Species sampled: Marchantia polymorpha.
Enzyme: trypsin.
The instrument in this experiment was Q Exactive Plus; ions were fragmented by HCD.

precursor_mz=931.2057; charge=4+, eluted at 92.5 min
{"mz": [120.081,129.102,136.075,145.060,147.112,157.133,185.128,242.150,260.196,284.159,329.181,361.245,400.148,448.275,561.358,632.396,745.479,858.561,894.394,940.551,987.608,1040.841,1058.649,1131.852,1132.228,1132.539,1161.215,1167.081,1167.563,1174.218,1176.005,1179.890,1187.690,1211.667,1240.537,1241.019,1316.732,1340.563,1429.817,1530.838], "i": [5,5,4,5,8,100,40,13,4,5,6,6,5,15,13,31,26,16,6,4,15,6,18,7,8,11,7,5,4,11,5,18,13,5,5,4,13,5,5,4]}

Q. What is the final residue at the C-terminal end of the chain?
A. That is lysine (K).

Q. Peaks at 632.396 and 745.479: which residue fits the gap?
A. Spacing 113.083 -> leucine or isoleucine (L/I), residue mass 113.084.

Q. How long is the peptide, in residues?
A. 35 residues in total.

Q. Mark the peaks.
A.
y1 147.11
y2 260.20
y3 361.25
y4 448.28
y5 561.36
y6 632.40
y7 745.48
y8 858.56
y9 987.61
y10 1058.65
y11 1187.69
y12 1316.73
y13 1429.82
y14 1530.84
y28 3+ 1040.84
y33 3+ 1179.89
b2 185.13
b3 242.15
b4 329.18
y1-H2O 129.10
a2 157.13
int(GS) 145.06
imm Y 136.08

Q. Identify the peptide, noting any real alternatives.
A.
1. AIGSGSEGADSSLQEHYNKEMTLEEAELLALSTLK (0.99)